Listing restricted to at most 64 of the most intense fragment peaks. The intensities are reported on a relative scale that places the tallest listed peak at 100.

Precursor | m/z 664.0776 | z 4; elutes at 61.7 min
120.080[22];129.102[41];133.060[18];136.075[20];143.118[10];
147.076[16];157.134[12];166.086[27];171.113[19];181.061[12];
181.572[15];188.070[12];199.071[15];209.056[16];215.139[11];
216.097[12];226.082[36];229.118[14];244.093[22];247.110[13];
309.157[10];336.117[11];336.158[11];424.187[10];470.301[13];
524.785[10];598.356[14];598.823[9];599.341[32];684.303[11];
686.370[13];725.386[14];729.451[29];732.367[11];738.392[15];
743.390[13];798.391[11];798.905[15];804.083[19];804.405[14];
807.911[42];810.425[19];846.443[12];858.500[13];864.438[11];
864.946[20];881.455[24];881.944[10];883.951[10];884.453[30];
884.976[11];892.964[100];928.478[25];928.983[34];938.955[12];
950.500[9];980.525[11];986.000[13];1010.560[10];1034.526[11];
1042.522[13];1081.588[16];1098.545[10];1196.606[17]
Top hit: ENPTQNNAGLEDFERKKTLGTGSF (90%)
Modified residues: none; Molecular formula: C113H177N33O41; Mass error: +1.3 ppm; Intensity explained: 48%; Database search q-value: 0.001; From protein: cAMP-dependent protein kinase catalytic subunit beta (PRKACB, P22694); Protein positions: 32-55; Organism: Homo sapiens; Precursor neutral mass: 2652.281 Da; Order not shown by the fragments: E1-N2, P3-Q5, D12-K16, K17-S23
Annotation:
mz,ion
120.080,immonium F
143.118,int GL-CO
166.086,y1
171.113,int GL
215.139,int TL
216.097,a2
226.082,b2-H2O
244.093,b2
424.187,b4-H2O
684.303,b6
743.390,y13^2
798.905,y14-H2O^2
804.083,y22^3
807.911,y14^2
810.425,y8
864.438,y15^2
864.946,y15^2 13C
883.951,y16-H2O^2
884.453,y16-NH3^2
892.964,y16^2
928.478,y17^2
928.983,y17^2 13C
1042.522,y19^2
1196.606,y22-H2O^2

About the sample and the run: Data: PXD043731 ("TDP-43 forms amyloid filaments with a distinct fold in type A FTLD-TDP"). Taxonomy: Homo sapiens. Peptides were generated by digestion with chymotrypsin. Instrument: Orbitrap Eclipse, HCD.